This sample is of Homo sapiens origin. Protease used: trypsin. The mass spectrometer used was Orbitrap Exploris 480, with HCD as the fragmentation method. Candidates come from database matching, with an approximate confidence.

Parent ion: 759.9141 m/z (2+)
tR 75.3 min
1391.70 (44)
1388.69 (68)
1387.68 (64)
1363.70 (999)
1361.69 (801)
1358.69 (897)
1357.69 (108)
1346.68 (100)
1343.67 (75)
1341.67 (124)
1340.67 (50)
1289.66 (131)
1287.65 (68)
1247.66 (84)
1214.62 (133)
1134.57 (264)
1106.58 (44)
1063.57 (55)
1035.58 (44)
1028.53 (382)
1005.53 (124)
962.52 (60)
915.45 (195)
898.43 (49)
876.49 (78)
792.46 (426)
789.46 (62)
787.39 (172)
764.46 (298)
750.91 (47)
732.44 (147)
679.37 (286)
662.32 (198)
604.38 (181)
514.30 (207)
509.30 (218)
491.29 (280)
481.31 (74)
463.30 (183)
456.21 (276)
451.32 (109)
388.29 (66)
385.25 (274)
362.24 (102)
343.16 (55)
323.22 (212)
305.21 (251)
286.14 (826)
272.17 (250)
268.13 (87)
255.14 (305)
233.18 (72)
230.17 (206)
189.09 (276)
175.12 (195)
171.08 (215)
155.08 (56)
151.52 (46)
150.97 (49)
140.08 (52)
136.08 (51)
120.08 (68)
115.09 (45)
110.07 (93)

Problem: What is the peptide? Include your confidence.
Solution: [TMTpro]-WLQGSQ[Deamidated]ELPR
P(correct): 99%

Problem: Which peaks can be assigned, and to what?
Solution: 175.12 [y1+]; 255.14 [y2-NH3+]; 272.17 [y2+]; 305.21 [tag ion]; 385.25 [y3+]; 463.30 [a1+]; 491.29 [b1+]; 514.30 [y4+]; 604.38 [b2+]; 732.44 [b3+]; 750.91 [precursor-H2O++]; 787.39 [y7+]; 789.46 [b4+]; 876.49 [b5+]; 898.43 [y8-NH3+]; 915.45 [y8+]; 1005.53 [b6+]; 1028.53 [y9+]; 1106.58 [a7+]; 1134.57 [b7+]; 1247.66 [b8+]

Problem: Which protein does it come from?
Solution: Immunoglobulin alpha-2 heavy chain (P0DOX2), residues 366 to 375; number of other genes with the same peptide: 2.

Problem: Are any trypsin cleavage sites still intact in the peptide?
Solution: Missed cleavages: none.

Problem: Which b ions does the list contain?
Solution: b1, b2, b3, b4, b5, b6, b7 and b8.

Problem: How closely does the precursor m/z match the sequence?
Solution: theoretical_mz=759.9154; error=-1.7 ppm.